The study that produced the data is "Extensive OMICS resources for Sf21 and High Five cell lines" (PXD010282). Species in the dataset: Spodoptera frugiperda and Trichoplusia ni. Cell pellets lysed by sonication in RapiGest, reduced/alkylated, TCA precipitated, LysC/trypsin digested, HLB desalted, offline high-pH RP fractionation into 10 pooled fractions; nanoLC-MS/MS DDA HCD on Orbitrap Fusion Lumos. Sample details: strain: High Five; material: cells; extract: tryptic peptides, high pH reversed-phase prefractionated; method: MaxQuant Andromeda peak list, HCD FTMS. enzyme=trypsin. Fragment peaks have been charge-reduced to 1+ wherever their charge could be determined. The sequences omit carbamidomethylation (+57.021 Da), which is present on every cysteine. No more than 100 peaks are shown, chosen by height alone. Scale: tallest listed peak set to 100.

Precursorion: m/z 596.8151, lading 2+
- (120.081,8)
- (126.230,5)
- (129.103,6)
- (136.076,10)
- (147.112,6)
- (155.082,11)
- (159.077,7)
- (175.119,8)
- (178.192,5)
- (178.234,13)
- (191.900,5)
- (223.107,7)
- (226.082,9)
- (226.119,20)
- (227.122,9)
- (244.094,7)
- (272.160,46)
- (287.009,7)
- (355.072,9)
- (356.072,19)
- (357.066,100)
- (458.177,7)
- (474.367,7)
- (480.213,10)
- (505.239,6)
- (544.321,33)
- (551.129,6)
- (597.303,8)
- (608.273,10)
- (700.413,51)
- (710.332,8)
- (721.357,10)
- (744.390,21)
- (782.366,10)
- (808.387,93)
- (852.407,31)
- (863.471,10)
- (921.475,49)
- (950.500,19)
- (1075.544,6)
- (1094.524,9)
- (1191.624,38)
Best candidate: TGLISIQGM[Oxidation]EK - secure
Modifications: oxidation on M9
Elemental formula: C50H89N13O18S
Intensity explained: 34%
Backbone bonds with an ion: 7 of 10
Neutral mass: 1191.616 Da
Order not fixed by the main ion series: T1-G2, G8-E10
Fragment matches: {"147.11": "y(1)", "480.21": "y(4)", "608.27": "y(5)", "721.36": "y(6)", "808.39": "y(7)", "921.48": "y(8)", "159.08": "b(2)", "272.16": "b(3)", "129.10": "y(1)-H2O", "744.39": "y(7)-CH4SO"}